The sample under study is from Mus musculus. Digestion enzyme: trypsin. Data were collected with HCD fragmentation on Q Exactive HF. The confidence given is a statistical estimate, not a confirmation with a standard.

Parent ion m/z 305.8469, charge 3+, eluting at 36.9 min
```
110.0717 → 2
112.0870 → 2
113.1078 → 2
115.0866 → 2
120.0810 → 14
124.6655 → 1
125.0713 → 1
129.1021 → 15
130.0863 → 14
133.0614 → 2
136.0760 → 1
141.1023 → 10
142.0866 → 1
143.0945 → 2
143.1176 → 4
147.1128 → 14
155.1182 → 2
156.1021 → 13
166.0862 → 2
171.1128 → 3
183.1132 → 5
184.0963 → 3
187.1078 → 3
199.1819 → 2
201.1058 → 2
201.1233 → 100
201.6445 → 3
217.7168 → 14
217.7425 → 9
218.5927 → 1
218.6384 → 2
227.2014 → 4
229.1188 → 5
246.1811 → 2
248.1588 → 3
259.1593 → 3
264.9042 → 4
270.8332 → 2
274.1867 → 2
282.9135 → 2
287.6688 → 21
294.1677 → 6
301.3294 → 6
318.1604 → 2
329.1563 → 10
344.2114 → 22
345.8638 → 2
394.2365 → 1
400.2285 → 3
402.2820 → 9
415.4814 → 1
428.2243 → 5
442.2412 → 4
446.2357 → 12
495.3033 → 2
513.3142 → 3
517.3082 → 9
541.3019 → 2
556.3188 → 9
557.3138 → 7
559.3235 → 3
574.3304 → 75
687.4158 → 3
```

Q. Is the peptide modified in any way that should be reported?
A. Nope.

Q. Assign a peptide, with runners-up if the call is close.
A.
* DILGDRVK (secure, 99%)

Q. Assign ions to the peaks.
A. y1 = 147.1128 | y2 = 246.1811 | y3 = 402.2820 | y3++ = 201.6445 | y4 = 517.3082 | y4++ = 259.1593 | y5 = 574.3304 | y5++ = 287.6688 | y6 = 687.4158 | y6++ = 344.2114 | b2 = 229.1188 | y1-H2O = 129.1021 | y1-NH3 = 130.0863 | y5-H2O = 556.3188 | a2 = 201.1233 | internal LG-CO = 143.1176 | internal LG = 171.1128 | internal GDR = 329.1563 | internal GDRV = 428.2243 | internal LGDR = 442.2412 | imm(R-NH3) = 112.0870